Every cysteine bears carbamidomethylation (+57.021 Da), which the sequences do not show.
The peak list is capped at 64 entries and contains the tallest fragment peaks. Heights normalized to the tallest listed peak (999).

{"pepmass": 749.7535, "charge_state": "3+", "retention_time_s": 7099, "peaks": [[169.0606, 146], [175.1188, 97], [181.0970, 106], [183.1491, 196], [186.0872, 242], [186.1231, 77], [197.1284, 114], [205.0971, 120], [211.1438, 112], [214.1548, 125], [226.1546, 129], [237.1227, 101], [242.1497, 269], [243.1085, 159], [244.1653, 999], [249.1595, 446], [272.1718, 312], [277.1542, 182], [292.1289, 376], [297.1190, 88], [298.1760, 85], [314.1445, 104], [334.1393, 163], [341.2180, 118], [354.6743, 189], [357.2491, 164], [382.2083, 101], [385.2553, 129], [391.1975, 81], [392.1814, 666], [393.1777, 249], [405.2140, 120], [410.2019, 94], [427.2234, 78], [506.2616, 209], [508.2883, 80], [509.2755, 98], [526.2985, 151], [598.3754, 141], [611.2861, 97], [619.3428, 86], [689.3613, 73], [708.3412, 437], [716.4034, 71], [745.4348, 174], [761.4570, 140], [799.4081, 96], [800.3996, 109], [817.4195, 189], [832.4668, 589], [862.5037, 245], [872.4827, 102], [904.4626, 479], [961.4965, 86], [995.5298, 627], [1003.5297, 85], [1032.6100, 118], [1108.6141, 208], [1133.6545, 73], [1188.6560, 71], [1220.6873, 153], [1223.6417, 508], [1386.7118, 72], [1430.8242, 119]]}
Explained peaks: 169.0606 -> b2-NH3+, 186.0872 -> b2+, 226.1546 -> y2-H2O+, 242.1497 -> int(GAL), 243.1085 -> b3+, 244.1653 -> y2+, 297.1190 -> b4-NH3+, 298.1760 -> int(PLS), 314.1445 -> b4+, 341.2180 -> int(GALV), 357.2491 -> y3+, 391.1975 -> int(VYQ), 393.1777 -> int(TYQ), 405.2140 -> int(YQL), 410.2019 -> b5-NH3+, 506.2616 -> int(ITYQ), 508.2883 -> b6-H2O+, 509.2755 -> b6-NH3+, 526.2985 -> b6+, 689.3613 -> b7+, 761.4570 -> y6+, 799.4081 -> b8-H2O+, 800.3996 -> b8-NH3+, 817.4195 -> b8+, 862.5037 -> y7+, 1032.6100 -> y9+, 1133.6545 -> y10+, 1220.6873 -> y11+, 1430.8242 -> y13+
Matches:
* GQGALVYQPLSTGITYQLIPK (0.99)
PTMs: none; Formula: C104H167N25O30; Intensity explained: 39%; Backbone bonds with an ion: 13 of 20; Source protein: Branched-chain amino acid ABC transporter, periplasmic branched-chain amino acid binding protein, putative (SPO3291, Q5LNC1); Residues: 88-108; Protein's organism: Ruegeria pomeroyi

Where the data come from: Species in the dataset: Alteromonas macleodii and Ruegeria pomeroyi DSS-3. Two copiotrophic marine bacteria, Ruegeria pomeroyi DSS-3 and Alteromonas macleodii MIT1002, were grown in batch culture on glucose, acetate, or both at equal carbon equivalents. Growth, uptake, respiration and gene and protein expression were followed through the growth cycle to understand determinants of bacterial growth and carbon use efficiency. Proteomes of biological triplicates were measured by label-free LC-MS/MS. Recorded for this sample: strain: DSS-3; material: cells; medium: glucose + acetate. The protease used was trypsin. The data come from Orbitrap Fusion.